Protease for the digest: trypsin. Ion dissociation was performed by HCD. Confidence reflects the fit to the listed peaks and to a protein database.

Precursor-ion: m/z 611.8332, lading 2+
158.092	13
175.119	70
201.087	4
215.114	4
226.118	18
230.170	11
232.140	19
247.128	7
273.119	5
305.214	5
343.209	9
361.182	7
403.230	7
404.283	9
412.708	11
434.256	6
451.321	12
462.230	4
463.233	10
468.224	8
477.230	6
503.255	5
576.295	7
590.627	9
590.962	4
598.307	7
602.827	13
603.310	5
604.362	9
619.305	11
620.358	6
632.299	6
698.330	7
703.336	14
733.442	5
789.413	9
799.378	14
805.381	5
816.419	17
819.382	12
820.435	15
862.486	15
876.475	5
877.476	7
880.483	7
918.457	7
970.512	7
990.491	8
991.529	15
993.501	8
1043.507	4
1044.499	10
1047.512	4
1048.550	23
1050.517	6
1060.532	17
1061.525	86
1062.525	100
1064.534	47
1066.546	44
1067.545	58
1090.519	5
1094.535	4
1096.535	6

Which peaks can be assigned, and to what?
158.092 [y1-NH3], 175.119 [y1], 215.114 [y2-NH3], 232.140 [y2], 305.214 [whole tag], 361.182 [y3], 434.256 [b1], 602.827 [precursor-H2O^2+], 603.310 [y5], 620.358 [b3], 733.442 [b4], 789.413 [y7], 862.486 [b5], 991.529 [b6], 1048.550 [b7]

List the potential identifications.
[+304.2071]-EVSLEEGR (high, 90%); else [+304.2071]-VLESEEGR (very low, 10%)
More than one sequence is compatible with the scan.

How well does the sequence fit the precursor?
Theoretical m/z = 611.8336, thus error = -0.6 ppm.

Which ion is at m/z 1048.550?
The peak at m/z 1048.550 belongs to b7, i.e. the first 7 residues (EVSLEEG), charge 1+.

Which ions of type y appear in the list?
y1, y2, y3, y5 and y7.

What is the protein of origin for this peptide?
GTP-binding protein REM 2 (Rem2, Q8VEL9), residues 239 to 246.